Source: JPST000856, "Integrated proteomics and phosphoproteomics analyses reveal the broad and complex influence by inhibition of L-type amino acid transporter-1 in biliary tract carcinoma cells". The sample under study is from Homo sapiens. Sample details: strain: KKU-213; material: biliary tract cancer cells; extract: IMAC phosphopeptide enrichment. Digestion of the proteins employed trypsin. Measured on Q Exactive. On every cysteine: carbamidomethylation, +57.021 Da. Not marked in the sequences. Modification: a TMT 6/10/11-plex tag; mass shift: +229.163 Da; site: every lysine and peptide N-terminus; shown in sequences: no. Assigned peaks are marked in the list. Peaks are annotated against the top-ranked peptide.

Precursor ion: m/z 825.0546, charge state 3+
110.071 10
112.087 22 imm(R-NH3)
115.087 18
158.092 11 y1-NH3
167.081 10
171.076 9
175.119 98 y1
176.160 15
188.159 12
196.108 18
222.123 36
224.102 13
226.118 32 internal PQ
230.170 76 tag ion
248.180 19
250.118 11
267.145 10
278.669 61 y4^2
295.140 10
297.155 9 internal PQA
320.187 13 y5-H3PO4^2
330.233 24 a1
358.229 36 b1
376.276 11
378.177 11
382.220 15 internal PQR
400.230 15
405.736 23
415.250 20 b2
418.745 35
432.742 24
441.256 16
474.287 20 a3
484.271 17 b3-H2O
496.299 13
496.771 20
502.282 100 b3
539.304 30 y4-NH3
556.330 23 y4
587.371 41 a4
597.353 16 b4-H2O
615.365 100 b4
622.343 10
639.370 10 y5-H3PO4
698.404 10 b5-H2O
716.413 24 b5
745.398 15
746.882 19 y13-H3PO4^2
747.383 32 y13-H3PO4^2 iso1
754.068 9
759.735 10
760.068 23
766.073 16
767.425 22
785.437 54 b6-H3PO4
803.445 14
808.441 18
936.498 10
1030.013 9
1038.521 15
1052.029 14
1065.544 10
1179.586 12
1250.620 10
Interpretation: QGSITS[+79.9663]PQANEQSVT[+79.9663]PQRR
Est. probability: 0.75
Alternative assignments: QGSITSPQANEQS[+79.9663]VT[+79.9663]PQRR 0.20
The site of the modification is ambiguous.
Source protein: Serine/arginine repetitive matrix protein 2 (SRRM2, Q9UQ35) | Residues: 852-870 | Neutral mass: 2472.142 Da